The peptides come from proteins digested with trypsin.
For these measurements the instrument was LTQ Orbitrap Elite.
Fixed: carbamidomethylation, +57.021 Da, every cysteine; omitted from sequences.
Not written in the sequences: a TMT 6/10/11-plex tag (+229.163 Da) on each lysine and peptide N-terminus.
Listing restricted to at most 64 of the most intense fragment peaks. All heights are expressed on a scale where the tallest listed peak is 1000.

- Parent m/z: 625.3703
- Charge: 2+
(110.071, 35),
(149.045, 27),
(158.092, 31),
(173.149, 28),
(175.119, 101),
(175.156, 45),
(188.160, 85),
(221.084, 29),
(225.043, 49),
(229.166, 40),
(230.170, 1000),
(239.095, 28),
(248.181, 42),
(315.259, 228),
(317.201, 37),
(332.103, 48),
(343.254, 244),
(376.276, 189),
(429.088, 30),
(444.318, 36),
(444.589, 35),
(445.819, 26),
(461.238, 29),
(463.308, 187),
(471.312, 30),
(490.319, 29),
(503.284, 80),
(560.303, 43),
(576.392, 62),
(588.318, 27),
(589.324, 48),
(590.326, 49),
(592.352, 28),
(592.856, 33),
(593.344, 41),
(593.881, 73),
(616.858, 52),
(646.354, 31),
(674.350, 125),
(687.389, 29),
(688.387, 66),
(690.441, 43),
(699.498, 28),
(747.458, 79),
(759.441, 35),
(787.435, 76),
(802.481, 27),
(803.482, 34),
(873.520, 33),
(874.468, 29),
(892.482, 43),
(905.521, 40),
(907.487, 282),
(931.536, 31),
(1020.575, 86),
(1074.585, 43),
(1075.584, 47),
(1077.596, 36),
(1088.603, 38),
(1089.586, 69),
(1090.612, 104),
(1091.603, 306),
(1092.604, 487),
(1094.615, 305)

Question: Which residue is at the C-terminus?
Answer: Lysine [K].

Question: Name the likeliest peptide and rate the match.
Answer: ICGNLSK
Confidence in the match: 99%
Lower-ranked matches: none close

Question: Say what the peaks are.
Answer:
230.170  intact tag
315.259  a1
332.103  int. CGN
343.254  b1
376.276  y1
463.308  y2
503.284  b2
560.303  b3
576.392  y3
616.858  precursor-NH3++
646.354  a4
674.350  b4
690.441  y4
747.458  y5
759.441  a5
787.435  b5
874.468  b6
907.487  y6

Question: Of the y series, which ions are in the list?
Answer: y1, y2, y3, y4, y5 and y6.

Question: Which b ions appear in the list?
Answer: b1, b2, b3, b4, b5 and b6.

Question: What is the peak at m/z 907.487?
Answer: What appears at m/z 907.487 is y6, namely the last 6 residues (CGNLSK), charge 1+.

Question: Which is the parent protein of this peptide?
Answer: Vitamin D-binding protein (Gc, P04276), residues 285 to 291.